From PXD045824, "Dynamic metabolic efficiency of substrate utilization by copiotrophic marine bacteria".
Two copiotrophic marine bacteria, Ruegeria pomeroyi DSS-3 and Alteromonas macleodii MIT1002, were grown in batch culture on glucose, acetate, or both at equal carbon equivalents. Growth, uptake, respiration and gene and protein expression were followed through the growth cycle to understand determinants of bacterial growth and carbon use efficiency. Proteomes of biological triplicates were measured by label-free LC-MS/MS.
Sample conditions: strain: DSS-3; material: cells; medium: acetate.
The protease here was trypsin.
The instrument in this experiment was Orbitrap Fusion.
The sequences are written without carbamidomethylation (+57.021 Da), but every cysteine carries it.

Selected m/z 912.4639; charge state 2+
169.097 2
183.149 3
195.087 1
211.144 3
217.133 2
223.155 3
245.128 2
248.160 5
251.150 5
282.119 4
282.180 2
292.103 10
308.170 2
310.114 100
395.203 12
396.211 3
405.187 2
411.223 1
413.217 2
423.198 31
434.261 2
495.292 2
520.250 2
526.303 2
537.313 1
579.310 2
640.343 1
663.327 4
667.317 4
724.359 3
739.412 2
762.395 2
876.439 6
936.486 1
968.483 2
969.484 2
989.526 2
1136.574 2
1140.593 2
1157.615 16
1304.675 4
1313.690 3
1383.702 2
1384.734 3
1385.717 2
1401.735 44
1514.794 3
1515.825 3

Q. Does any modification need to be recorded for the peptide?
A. Nope.

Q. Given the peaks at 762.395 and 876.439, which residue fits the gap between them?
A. A difference of 114.044 is observed; it matches asparagine (N), residue mass 114.043.

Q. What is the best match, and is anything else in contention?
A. DGHLPFPAINVNDSVTK 0.99

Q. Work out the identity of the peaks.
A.
internal PA 169.097
internal LP-28 183.149
internal GH 195.087
internal LP 211.144
internal PF-28 217.133
internal HL-28 223.155
internal PF 245.128
y2 248.160
internal HL 251.150
a3 282.119
internal PAI 282.180
b3-18 292.103
internal GHL 308.170
b3 310.114
a4 395.203
b4-18 405.187
internal PFPA 413.217
b4 423.198
y4 434.261
internal PAINV 495.292
b5 520.250
internal PFPAI 526.303
y11^2 579.310
internal PFPAIN 640.343
y6 663.327
b6 667.317
y7 762.395
y8 876.439
y9 989.526
y11-17 1140.593
y11 1157.615
y12 1304.675
y13 1401.735